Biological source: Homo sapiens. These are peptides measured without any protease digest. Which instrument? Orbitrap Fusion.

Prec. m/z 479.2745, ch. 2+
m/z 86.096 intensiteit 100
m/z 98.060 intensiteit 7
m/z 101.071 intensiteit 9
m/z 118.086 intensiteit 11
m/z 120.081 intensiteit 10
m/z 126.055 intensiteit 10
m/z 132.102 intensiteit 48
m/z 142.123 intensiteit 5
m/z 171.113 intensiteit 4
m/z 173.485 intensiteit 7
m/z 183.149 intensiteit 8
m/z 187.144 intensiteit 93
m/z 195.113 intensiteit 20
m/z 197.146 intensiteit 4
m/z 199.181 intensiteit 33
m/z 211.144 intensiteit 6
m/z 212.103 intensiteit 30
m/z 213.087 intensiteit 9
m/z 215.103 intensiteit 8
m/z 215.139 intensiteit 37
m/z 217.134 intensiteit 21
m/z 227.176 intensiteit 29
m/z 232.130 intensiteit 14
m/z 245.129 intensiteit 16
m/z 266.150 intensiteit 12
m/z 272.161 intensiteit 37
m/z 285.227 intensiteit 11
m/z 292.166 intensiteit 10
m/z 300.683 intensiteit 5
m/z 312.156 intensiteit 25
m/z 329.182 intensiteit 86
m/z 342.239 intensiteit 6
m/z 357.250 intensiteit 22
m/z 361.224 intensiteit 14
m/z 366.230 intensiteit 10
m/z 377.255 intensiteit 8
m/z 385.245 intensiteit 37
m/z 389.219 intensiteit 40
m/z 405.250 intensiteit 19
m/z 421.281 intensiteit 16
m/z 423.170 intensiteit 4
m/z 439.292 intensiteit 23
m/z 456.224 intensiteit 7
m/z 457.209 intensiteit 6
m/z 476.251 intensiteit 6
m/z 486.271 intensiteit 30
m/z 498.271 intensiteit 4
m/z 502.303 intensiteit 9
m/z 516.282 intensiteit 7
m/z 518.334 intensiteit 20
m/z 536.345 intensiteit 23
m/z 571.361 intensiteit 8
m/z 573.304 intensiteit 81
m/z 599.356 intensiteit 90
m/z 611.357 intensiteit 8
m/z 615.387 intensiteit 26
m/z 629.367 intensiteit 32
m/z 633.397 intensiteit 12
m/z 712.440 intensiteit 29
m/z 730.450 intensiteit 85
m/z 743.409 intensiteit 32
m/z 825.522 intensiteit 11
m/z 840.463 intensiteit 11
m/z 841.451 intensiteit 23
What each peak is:
ion	m/z
y1	118.09
y2	232.13
y3	329.18
y4	476.25
y5	573.30
y7	743.41
b2	215.14
b3	272.16
b4	385.25
b6	629.37
b8	840.46
y2-NH3	215.10
y3-NH3	312.16
b6-H2O	611.36
a2	187.14
a4	357.25
internal IG	171.11
internal IP-CO	183.15
internal IP	211.14
internal PN	212.10
internal PF-CO	217.13
internal PF	245.13
internal PFPN	456.22
immonium L/I	86.10
immonium F	120.08
Leading candidate: TIGIPFPNV
ID confidence: 99%
Mods: none; Chemical formula: C46H72N10O12; Calculated mass: 956.5331 Da; Precursor mass error: +1.4 ppm; Cleavages seen: 7 of 8; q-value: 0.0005; Source protein: Fanconi anemia group J protein (BRIP1, Q9BX63); Species: Homo sapiens